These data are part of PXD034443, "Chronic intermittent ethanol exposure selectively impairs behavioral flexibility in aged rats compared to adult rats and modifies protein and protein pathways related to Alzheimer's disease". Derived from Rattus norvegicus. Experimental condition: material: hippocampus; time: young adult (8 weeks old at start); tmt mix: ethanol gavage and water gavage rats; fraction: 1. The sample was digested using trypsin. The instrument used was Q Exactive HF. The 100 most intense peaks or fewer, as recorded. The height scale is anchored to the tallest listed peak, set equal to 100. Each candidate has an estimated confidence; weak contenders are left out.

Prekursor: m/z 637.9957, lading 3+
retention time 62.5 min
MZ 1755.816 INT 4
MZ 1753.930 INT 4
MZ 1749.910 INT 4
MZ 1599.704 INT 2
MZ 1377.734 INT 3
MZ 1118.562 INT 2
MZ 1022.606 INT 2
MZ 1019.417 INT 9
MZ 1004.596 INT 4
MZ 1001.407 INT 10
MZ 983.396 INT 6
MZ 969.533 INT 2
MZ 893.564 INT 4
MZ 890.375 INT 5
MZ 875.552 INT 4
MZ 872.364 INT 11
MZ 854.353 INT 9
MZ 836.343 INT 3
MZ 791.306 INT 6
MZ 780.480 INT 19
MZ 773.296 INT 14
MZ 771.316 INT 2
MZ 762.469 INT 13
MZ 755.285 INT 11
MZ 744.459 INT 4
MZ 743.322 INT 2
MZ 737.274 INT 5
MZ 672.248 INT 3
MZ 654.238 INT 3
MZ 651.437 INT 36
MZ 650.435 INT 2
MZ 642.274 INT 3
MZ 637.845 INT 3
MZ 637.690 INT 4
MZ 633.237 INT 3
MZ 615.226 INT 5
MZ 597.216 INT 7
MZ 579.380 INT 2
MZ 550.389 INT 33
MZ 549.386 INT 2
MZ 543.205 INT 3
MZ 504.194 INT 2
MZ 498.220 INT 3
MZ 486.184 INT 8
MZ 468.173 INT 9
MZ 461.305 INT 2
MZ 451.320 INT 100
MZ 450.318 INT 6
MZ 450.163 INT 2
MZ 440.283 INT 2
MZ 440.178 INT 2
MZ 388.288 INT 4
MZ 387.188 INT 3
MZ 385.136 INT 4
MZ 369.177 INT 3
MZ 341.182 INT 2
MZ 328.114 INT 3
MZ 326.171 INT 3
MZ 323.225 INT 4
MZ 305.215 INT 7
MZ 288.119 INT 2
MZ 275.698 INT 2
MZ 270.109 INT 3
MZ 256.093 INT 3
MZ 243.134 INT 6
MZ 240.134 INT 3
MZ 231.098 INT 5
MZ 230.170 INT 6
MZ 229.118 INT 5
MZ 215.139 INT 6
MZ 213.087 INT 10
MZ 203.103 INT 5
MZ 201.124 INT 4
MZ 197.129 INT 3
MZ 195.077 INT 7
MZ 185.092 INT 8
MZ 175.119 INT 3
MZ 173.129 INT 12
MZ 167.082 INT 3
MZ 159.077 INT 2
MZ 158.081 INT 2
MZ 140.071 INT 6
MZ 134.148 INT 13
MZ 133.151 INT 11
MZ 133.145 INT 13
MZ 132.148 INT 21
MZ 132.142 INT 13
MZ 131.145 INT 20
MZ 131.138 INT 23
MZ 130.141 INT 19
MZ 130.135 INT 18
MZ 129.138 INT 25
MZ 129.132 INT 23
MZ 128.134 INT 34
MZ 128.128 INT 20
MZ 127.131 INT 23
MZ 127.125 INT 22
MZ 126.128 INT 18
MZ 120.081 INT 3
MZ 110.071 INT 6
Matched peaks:
451.32 y1
550.39 y2
275.70 y2^2
651.44 y3
780.48 y4
893.56 y5
1022.61 y6
231.10 b2
504.19 b5
633.24 b6
791.31 b8
890.38 b9
1019.42 b10
762.47 y4-H2O
875.55 y5-H2O
1004.60 y6-H2O
213.09 b2-H2O
328.11 b3-H2O
385.14 b4-H2O
486.18 b5-H2O
615.23 b6-H2O
672.25 b7-H2O
773.30 b8-H2O
872.36 b9-H2O
1001.41 b10-H2O
203.10 a2
159.08 int GT
173.13 int TV-CO
201.12 int TV
215.14 int EI-CO
229.12 int VE
243.13 int EI
270.11 int GTE-H2O
288.12 int GTE
387.19 int EGTV
305.22 tag ion
126.13 reporter
127.13 reporter
127.13 reporter
128.13 reporter
128.13 reporter
129.13 reporter
129.14 reporter
130.14 reporter
130.14 reporter
131.14 reporter
131.15 reporter
132.14 reporter
132.15 reporter
133.15 reporter
133.15 reporter
134.15 reporter
Best candidate: ETDGTEGTVEIETVK[TMTpro] (prob. 0.99)
Monoisotopic mass: 1910.9645 Da | From protein: Protein phosphatase 1E (Ppm1e, Q80Z30) | Protein's organism: Rattus norvegicus | Neutral mass: 1910.965 Da | Order not shown by the fragments: E1-T2, D3-T5, G7-T8